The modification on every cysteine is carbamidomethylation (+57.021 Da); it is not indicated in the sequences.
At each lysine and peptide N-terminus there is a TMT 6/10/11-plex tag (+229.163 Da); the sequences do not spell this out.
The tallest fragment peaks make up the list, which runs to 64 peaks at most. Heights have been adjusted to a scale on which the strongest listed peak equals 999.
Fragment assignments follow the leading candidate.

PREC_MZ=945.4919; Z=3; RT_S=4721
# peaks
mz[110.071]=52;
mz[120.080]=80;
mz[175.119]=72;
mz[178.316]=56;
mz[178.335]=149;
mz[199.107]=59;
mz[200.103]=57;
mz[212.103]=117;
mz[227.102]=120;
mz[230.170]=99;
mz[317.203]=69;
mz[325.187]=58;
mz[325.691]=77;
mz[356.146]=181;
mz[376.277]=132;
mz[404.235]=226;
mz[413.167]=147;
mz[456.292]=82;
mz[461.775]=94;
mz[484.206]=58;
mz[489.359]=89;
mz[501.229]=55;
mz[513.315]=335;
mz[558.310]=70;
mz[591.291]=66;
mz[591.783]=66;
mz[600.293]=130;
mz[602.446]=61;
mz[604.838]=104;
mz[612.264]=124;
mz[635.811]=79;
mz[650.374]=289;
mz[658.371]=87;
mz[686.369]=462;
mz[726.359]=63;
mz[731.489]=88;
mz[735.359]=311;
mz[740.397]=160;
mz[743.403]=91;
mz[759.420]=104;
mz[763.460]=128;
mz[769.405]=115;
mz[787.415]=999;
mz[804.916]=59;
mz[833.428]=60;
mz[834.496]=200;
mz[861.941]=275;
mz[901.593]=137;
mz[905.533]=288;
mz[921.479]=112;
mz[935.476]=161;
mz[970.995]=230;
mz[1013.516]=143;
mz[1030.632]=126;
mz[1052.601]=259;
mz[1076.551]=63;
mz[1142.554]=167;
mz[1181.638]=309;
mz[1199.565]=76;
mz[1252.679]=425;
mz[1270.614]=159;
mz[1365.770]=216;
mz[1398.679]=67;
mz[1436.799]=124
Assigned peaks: imm(H) at 110.071 | imm(F) at 120.080 | y1 at 175.119 | internal-TP at 199.107 | internal-AQ at 200.103 | internal-PE at 227.102 | tag ion at 230.170 | b1 at 317.203 | y6++ at 325.691 | internal-PEE at 356.146 | b2 at 404.235 | internal-PEEG at 413.167 | y4 at 456.292 | internal-PEEGA at 484.206 | y5 at 513.315 | b4 at 558.310 | internal-PEEGAQ at 612.264 | y6 at 650.374 | a5 at 658.371 | b5 at 686.369 | a6 at 759.420 | y7 at 763.460 | b6-H2O at 769.405 | b6 at 787.415 | y8 at 834.496 | y9 at 905.533 | b8 at 1013.516 | y10 at 1052.601 | b9 at 1142.554 | y11 at 1181.638 | b10 at 1199.565 | y12 at 1252.679 | b11 at 1270.614 | y13 at 1365.770 | b12 at 1398.679 | y14 at 1436.799
Peptide call: SSPGQTPEEGAQALAEFAALHGPALR - 0.99
Modifications: only the fixed ones
Elemental formula: C121[13C]4H197N34[15N]O40
Monoisotopic mass: 2833.4562 Da
Share of listed intensity explained: 67%
Bond coverage: 21 of 25
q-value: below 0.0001
Protein's organism: Homo sapiens
Neutral mass: 2833.454 Da

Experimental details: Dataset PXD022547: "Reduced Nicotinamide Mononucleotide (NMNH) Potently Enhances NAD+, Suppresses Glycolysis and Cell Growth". Organism: Homo sapiens. Recorded for this sample: material: cultured cells. The peptides result from digestion with trypsin. Acquisition details: instrument Orbitrap Fusion Lumos, fragmentation HCD.